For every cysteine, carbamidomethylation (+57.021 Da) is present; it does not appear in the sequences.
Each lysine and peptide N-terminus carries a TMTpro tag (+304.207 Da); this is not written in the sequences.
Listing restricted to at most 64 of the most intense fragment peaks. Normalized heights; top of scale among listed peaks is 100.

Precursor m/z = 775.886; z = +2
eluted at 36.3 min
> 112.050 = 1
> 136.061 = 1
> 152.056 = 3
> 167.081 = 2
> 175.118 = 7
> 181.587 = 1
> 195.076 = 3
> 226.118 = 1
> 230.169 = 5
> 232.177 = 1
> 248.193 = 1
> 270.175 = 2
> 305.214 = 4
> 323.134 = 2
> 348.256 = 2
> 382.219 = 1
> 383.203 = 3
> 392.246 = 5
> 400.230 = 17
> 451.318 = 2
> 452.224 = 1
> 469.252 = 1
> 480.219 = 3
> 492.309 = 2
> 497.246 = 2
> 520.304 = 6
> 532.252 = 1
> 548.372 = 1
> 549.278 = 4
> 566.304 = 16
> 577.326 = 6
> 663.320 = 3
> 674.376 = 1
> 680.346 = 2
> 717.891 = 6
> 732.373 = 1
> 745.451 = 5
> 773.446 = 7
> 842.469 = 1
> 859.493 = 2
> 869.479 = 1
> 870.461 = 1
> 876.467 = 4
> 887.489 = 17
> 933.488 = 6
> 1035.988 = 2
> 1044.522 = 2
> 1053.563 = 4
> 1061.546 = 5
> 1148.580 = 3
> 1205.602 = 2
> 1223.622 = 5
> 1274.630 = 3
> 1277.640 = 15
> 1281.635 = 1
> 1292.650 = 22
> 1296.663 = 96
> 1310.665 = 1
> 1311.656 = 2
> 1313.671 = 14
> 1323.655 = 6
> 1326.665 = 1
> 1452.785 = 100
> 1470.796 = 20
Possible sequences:
#1 SQGPVNPS[Phospho]PQR	0.99
Modified residues: phosphorylation on S8
Elemental formula: C56[13C]7H105N18[15N]2O23P
Monoisotopic mass: 1549.7575 Da
Cleavages seen: 8 of 10
Protein: Breast cancer type 1 susceptibility protein homolog (Brca1, P48754)
Residues: 710-720
Organism: Mus musculus
Fragment annotation:
> 112.050 = 1 (?)
> 136.061 = 1 (?)
> 152.056 = 3 (?)
> 167.081 = 2 (?)
> 175.118 = 7 (y1)
> 181.587 = 1 (?)
> 195.076 = 3 (?)
> 226.118 = 1 (?)
> 230.169 = 5 (?)
> 232.177 = 1 (?)
> 248.193 = 1 (?)
> 270.175 = 2 (?)
> 305.214 = 4 (cleaved tag)
> 323.134 = 2 (?)
> 348.256 = 2 (?)
> 382.219 = 1 (y3-H2O)
> 383.203 = 3 (y3-NH3)
> 392.246 = 5 (b1)
> 400.230 = 17 (y3)
> 451.318 = 2 (?)
> 452.224 = 1 (?)
> 469.252 = 1 (y4-H3PO4)
> 480.219 = 3 (?)
> 492.309 = 2 (a2)
> 497.246 = 2 (?)
> 520.304 = 6 (b2)
> 532.252 = 1 (?)
> 548.372 = 1 (?)
> 549.278 = 4 (?)
> 566.304 = 16 (y5-H3PO4)
> 577.326 = 6 (b3)
> 663.320 = 3 (?)
> 674.376 = 1 (b4)
> 680.346 = 2 (y6-H3PO4)
> 717.891 = 6 (?)
> 732.373 = 1 (?)
> 745.451 = 5 (a5)
> 773.446 = 7 (b5)
> 842.469 = 1 (?)
> 859.493 = 2 (a6)
> 869.479 = 1 (b6-H2O)
> 870.461 = 1 (b6-NH3)
> 876.467 = 4 (y8-H3PO4)
> 887.489 = 17 (b6)
> 933.488 = 6 (y9-H3PO4)
> 1035.988 = 2 (?)
> 1044.522 = 2 (?)
> 1053.563 = 4 (b8-H3PO4)
> 1061.546 = 5 (y10-H3PO4)
> 1148.580 = 3 (?)
> 1205.602 = 2 (?)
> 1223.622 = 5 (?)
> 1274.630 = 3 (?)
> 1277.640 = 15 (?)
> 1281.635 = 1 (?)
> 1292.650 = 22 (?)
> 1296.663 = 96 (?)
> 1310.665 = 1 (?)
> 1311.656 = 2 (?)
> 1313.671 = 14 (?)
> 1323.655 = 6 (?)
> 1326.665 = 1 (?)
> 1452.785 = 100 (?)
> 1470.796 = 20 (?)

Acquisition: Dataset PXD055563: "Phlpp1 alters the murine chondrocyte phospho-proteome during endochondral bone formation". The sample was obtained from Mus musculus. Experimental condition: material: chondrocytes; extract: phosphopeptide enriched (Fe-NTA); fraction: 12. The peptides come from proteins digested with trypsin. Data were collected on Orbitrap Fusion Lumos.